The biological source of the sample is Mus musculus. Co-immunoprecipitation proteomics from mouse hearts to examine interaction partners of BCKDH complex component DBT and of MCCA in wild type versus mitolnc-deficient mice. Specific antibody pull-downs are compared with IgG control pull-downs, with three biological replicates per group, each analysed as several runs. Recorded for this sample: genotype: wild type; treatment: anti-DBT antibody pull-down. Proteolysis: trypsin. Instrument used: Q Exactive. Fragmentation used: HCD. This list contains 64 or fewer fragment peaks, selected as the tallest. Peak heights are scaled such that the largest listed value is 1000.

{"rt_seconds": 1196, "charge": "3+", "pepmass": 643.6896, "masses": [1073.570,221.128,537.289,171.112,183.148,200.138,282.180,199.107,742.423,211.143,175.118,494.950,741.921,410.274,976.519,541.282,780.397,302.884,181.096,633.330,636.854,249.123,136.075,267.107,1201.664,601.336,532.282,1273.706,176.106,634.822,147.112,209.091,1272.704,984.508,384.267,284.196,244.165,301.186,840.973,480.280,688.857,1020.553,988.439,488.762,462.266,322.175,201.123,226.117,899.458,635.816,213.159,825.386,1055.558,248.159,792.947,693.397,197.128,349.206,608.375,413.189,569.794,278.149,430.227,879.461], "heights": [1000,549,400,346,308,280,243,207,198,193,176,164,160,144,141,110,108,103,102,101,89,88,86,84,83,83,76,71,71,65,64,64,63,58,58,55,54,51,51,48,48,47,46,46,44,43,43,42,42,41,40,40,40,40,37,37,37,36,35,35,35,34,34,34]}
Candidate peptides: {"TFPTPIAKPPVFTGK(cam)DR": 0.70, "something else": 0.30}
Neutral mass: 1928.047 Da
Ions assigned: 1073.570 (y9); 221.128 (a2); 537.289 (y9^2); 171.112 (int. PT-CO); 183.148 (int. PI-CO); 200.138 (int. AK); 282.180 (int. PIA); 199.107 (int. PT); 742.423 (y13^2 isotope); 211.143 (int. PI); 175.118 (y1); 741.921 (y13^2); 410.274 (int. PIAK); 976.519 (y8); 780.397 (y6); 181.096 (int. PT-H2O); 633.330 (y5); 636.854 (y11^2); 249.123 (b2); 1201.664 (y10); 601.336 (y10^2); 532.282 (y4); 1273.706 (y11 isotope); 1272.704 (y11); 840.973 (y15^2); 480.280 (int. PTPIA); 488.762 (y8^2); 1055.558 (y9-H2O); 693.397 (y12^2); 197.128 (int. PV); 608.375 (int. PTPIAK); 879.461 (y7)